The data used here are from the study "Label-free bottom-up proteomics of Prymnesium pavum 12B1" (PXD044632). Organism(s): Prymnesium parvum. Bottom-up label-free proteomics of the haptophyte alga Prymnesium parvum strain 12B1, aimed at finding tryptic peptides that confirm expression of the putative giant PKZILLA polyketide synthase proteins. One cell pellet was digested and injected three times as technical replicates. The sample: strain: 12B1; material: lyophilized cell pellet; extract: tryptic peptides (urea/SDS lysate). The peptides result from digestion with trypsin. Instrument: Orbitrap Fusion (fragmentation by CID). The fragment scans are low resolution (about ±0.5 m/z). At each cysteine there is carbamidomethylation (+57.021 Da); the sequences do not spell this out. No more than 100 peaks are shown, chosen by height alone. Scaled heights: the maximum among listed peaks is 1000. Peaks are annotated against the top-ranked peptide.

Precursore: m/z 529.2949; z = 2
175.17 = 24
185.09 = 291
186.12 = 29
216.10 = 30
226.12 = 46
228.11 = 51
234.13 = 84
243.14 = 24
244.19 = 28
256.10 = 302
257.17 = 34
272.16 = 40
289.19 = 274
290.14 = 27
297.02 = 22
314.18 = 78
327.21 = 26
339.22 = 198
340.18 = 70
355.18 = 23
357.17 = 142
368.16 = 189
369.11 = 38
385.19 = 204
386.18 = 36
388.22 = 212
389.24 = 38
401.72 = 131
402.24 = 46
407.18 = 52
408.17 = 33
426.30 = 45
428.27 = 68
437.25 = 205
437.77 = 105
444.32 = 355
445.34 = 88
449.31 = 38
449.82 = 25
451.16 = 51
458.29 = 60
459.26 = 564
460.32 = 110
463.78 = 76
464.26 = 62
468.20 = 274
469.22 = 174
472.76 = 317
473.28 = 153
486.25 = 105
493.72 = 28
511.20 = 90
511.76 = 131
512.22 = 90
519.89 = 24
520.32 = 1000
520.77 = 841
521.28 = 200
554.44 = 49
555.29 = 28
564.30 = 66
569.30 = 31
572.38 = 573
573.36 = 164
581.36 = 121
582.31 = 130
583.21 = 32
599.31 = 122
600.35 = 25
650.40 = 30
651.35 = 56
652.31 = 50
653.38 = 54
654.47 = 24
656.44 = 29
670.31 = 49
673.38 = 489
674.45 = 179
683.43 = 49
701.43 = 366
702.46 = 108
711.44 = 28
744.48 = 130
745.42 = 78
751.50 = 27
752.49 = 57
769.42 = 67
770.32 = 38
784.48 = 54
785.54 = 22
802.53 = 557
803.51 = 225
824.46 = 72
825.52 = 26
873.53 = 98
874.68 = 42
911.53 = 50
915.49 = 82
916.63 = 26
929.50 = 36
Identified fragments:
| m/z | ion |
|---|---|
| 185.09 | b2 |
| 216.10 | y2-18 |
| 228.11 | a3 |
| 234.13 | y2 |
| 256.10 | b3 |
| 339.22 | b4-18 |
| 357.17 | b4 |
| 401.72 | y7^2 |
| 426.30 | y4-18 |
| 437.25 | y8^2 |
| 444.32 | y4 |
| 445.34 | y4+i |
| 468.20 | b5-18 |
| 472.76 | y9^2 |
| 486.25 | b5 |
| 520.32 | precursor-18^2 |
| 554.44 | y5-18 |
| 572.38 | y5 |
| 573.36 | y5+i |
| 701.43 | y6 |
| 702.46 | y6+i |
| 711.44 | b7 |
| 784.48 | y7-18 |
| 802.53 | y7 |
| 803.51 | y7+i |
| 824.46 | b8 |
| 825.52 | b8+i |
| 873.53 | y8 |
| 874.68 | y8+i |
| 911.53 | b9 |
Candidates:
- (+42.01)-AAATEKPLSK	confident, 99%
Modified residues: acetylation on the N-terminus; Elemental formula: C46H80N12O16; Precursor error: -5.9 ppm; Intensity explained: 48%; Cleavages seen: 9 of 9; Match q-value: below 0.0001; Source protein: Mitochondrial 2-oxoglutarate/malate carrier protein (AB1Y20_005852, A0AB34J449); Location: 2-11; Protein's organism: Prymnesium parvum